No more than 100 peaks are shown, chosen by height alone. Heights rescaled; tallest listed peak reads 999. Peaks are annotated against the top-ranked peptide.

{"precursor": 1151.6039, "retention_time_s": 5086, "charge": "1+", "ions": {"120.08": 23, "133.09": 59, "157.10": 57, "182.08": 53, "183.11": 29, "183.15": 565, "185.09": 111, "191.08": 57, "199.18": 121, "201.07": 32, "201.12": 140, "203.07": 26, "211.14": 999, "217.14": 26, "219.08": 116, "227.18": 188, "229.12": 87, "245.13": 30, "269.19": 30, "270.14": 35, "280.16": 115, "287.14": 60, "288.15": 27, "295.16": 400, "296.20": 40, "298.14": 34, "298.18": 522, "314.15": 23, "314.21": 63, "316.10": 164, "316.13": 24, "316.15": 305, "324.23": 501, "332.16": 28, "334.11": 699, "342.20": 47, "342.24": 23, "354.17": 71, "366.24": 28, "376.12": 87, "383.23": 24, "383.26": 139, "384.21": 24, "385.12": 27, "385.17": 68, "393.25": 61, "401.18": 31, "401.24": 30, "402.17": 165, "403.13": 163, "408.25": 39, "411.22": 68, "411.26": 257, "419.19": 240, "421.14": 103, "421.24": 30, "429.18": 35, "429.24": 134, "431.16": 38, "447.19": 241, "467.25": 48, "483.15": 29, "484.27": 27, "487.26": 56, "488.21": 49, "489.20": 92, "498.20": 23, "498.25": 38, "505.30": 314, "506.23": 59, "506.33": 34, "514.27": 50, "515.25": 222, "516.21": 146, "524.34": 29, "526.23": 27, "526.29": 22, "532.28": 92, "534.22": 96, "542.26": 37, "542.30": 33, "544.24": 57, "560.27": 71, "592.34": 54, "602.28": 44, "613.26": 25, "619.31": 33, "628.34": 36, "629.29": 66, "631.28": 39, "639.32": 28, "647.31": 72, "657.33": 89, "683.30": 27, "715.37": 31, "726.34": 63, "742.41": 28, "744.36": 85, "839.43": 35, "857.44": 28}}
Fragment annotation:
m/z 182.08: y1 +Y
m/z 295.16: y2 +L
m/z 408.25: y3 +L
m/z 505.30: y4 +P
m/z 592.34: y5 +S
m/z 219.08: b2 +MS
m/z 334.11: b3 +D
m/z 447.19: b4 +L
m/z 560.27: b5 +L
m/z 647.31: b6 +S
m/z 744.36: b7 +P
m/z 857.44: b8 +L
m/z 542.26: b5-H2O
m/z 629.29: b6-H2O
m/z 726.34: b7-H2O
m/z 839.43: b8-H2O
m/z 191.08: a2
m/z 419.19: a4
m/z 532.28: a5
m/z 619.31: a6
m/z 280.16: internal LSP-H2O
m/z 296.20: internal LLS-H2O
m/z 298.14: internal SDL-H2O
m/z 298.18: internal LSP
m/z 314.21: internal LLS
m/z 316.15: internal SDL
m/z 324.23: internal PLL
m/z 342.20: internal DLL
m/z 411.26: internal LLSP
m/z 429.24: internal SDLL
Best match: MSDLLSPLLY
How sure: tentative, 50%
Alternative assignments: MSDLLSPILY, tentative, 50%

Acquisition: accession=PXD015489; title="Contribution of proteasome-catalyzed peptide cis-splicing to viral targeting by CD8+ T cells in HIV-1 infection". organism=Homo sapiens. Experimental condition: strain: C8166; material: T cell line cells; treatment: HIV-1 IIIB infection; extract: HLA class I-bound peptides (W6/32 immunoprecipitation). The peptides went into the measurement without being digested by a protease. Which instrument? Orbitrap Fusion Lumos.